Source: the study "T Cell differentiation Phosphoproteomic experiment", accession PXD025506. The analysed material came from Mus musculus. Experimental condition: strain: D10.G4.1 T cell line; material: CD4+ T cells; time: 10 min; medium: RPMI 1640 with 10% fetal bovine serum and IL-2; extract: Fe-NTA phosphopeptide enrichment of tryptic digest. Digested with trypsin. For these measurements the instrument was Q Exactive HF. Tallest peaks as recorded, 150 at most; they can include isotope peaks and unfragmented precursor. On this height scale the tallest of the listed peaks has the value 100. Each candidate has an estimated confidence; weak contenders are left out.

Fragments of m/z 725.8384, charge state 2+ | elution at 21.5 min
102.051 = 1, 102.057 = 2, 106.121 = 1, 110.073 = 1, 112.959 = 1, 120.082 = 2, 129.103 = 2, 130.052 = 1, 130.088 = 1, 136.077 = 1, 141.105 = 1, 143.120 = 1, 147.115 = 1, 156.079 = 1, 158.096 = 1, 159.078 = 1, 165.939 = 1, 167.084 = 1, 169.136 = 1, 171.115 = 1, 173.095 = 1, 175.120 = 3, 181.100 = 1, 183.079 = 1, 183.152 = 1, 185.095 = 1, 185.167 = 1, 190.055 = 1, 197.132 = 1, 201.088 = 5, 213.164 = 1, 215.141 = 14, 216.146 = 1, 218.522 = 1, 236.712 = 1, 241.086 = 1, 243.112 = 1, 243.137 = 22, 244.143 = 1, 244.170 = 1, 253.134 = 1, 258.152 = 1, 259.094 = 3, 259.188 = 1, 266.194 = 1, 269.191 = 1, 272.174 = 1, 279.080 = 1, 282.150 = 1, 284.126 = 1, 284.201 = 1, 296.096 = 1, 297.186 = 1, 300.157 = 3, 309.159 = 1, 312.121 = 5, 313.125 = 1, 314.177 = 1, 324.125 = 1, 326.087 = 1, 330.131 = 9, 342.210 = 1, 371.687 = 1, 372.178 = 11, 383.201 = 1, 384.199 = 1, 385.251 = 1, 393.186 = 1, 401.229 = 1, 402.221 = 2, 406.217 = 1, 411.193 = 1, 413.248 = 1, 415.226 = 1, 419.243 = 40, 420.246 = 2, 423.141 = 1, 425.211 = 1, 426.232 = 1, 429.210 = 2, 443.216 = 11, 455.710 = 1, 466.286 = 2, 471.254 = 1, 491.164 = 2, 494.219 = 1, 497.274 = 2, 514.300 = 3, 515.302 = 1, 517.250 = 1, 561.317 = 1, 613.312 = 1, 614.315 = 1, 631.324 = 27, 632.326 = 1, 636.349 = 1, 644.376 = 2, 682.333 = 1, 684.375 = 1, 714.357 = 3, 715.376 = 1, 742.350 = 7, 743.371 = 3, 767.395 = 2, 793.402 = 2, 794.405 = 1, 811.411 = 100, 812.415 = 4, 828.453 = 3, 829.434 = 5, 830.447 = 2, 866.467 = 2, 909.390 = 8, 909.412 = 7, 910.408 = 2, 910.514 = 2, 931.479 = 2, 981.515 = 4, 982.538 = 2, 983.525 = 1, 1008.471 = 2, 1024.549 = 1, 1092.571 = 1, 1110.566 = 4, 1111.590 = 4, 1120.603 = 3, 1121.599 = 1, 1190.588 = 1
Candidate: LEEAVPT(ph)PDPFR [confident, 99%]
Modifications: phosphorylation on T7
Elemental formula: C62H96N15O23P
Theoretical neutral mass: 1449.6541 Da
Mass error: +5.6 ppm
Cleavages seen: 7 of 11
Protein: Hypermethylated in cancer 1 protein (Hic1, Q9R1Y5)
Protein positions: 297-308
Species: Mus musculus
Precursor neutral mass: 1449.662 Da
Order not shown by the fragments: L1-E2, P6-T7, P8-D9, P10-F11
Ions assigned: Imm-E at 102.057; Imm-F at 120.082; AV-CO internal at 143.120; y1-NH3 at 158.096; VP-CO internal at 169.136; AV internal at 171.115; EA-CO internal at 173.095; y1 at 175.120; EA-H2O internal at 183.079; VP internal at 197.132; EA internal at 201.088; a2 at 215.141; a2 13C at 216.146; EE-H2O internal at 241.086; b2 at 243.137; b2 13C at 244.143; EE internal at 259.094; EAV internal at 300.157; EEA-H2O internal at 312.121; EEA-H2O internal 13C at 313.125; EEA internal at 330.131; b3 at 372.178; y3-H2O at 401.229; y3-NH3 at 402.221; y3 at 419.243; y3 13C at 420.246; b4-H2O at 425.211; b4 at 443.216; y4-NH3 at 517.250; y5-H2O at 613.312; y5-H2O 13C at 614.315; y5 at 631.324; y5 13C at 632.326; y6-H3PO4 at 714.357; y7-H3PO4 at 811.411; y7-H3PO4 13C at 812.415; y7 at 909.390; y9-H3PO4 at 981.515; y8 at 1008.471; y10-H3PO4 at 1110.566